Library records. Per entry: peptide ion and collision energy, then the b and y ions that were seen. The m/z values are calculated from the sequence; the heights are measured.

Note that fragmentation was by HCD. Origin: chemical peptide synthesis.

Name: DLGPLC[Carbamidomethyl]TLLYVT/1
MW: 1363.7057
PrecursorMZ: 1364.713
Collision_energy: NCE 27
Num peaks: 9
496.28 15 b5
656.31 20 b6
709.41 7 y6
757.35 26 b7
870.44 77 b8
983.52 100 b9
1136.60 11 y10
1146.59 75 b10
1245.65 34 b11

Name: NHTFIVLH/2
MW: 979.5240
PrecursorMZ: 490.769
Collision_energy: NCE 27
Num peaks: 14
156.08 100 y1
252.11 61 b2
269.16 28 y2
353.16 10 b3
368.23 9 y3
433.75 18 y7++
481.31 5 y4
500.23 11 b4
613.31 16 b5
628.38 15 y5
712.38 25 b6
729.43 35 y6
825.46 12 b7
866.49 1 y7

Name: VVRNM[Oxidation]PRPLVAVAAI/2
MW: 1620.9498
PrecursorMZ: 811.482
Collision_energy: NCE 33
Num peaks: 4
203.14 50 y2
355.25 100 b3
745.93 100 b14++
1006.64 50 y10